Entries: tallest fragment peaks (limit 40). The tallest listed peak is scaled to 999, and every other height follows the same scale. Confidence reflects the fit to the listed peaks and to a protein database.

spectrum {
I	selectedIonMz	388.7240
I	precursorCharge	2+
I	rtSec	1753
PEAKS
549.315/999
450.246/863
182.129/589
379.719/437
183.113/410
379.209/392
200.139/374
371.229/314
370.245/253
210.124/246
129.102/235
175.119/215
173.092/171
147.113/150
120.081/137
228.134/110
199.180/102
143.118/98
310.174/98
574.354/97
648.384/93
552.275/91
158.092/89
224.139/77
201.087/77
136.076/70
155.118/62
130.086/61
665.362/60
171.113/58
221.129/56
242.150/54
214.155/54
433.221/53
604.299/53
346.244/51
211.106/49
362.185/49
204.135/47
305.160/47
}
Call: QVVAGFR (secure, 99%)
PTMs: none
Chemical formula: C35H57N11O9
Calculated mass: 775.4341 Da
Precursor error: -0.8 ppm
Backbone bonds with an ion: 5 of 6
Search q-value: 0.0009
Organism: Dicentrarchus labrax
Order not shown by the fragments: G5-F6
Fragment ions:
120.081: imm. F
143.118: VA-CO internal
158.092: y1-NH3
171.113: VA internal
175.119: y1
200.139: a2
210.124: b2-H2O
211.106: b2-NH3
228.134: b2
305.160: y2-NH3
310.174: b3-NH3
362.185: y3-NH3
379.209: y3
379.719: prec-H2O^2
433.221: y4-NH3
450.246: y4
549.315: y5
648.384: y6

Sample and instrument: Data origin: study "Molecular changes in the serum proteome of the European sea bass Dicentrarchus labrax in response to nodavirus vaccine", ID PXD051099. The sample was sourced from Dicentrarchus labrax. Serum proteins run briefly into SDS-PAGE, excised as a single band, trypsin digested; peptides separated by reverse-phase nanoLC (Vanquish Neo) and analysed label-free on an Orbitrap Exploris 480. Recorded for this sample: material: blood serum. Digestion protease: trypsin. The instrument used was Orbitrap Exploris 480.